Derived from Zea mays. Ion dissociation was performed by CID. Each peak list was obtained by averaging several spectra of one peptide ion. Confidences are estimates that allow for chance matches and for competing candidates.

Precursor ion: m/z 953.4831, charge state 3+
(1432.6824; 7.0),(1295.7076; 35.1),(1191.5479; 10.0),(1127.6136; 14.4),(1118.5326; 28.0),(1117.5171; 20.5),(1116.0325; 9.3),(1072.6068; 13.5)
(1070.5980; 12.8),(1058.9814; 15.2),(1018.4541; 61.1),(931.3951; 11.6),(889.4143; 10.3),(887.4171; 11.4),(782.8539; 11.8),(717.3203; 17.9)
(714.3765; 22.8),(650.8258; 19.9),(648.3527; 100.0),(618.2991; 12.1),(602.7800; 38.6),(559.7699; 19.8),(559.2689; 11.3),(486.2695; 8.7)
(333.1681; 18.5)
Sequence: MILQNSEAMVSIDMPAGPSEVLVIADK 90%
Share of listed intensity explained: 59%; Bonds covered: 9 of 26; Order not fixed by the main ion series: M1-Q4, N5-A8, S11-D13, P15-A16, P18-I24, A25-K27
Annotation:
333.1681  y3
1070.5980  y10
1127.6136  y11
1295.7076  y13
648.3527  y13^2
486.2695  b4
887.4171  b8
1018.4541  b9
1117.5171  b10
1432.6824  b13
1118.5326  b10 13C